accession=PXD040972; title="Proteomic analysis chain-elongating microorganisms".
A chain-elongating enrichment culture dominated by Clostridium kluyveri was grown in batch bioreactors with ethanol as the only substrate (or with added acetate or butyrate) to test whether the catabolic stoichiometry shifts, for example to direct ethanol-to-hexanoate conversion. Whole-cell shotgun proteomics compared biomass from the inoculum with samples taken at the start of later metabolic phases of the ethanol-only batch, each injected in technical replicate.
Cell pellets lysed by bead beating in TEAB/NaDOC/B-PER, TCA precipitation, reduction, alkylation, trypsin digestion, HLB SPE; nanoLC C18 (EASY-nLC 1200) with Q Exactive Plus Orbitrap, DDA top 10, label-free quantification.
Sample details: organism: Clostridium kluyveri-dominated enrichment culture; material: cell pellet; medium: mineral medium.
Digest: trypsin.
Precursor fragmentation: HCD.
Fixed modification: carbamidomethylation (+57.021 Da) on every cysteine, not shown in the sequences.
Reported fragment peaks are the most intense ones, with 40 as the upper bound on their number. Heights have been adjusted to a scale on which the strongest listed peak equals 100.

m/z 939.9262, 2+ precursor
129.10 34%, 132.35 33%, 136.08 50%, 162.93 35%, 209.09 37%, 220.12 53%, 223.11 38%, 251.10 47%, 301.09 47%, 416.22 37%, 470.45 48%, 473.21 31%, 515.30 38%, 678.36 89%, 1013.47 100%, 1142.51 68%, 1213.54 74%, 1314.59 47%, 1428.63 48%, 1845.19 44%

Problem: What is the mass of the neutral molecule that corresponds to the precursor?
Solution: From (m/z − 1.00728) × 2 we get 1877.838 Da.

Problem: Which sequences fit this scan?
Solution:
1. YSISNTAEYGDYVSGPR, 0.99

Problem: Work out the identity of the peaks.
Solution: y4 = 416.22 | y5 = 515.30 | y6 = 678.36 | y9 = 1013.47 | y10 = 1142.51 | y11 = 1213.54 | y12 = 1314.59 | y13 = 1428.63 | b2 = 251.10 | a2 = 223.11 | Imm-Y = 136.08

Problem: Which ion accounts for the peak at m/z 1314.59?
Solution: The ion at m/z 1314.59 is y12, corresponding to the last 12 residues (TAEYGDYVSGPR), charge 1+.

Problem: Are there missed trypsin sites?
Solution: There are none.

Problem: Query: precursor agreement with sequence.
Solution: m/z (calc) = 939.9289; error = -2.8 ppm.

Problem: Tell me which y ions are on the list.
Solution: y4, y5, y6, y9, y10, y11, y12 and y13.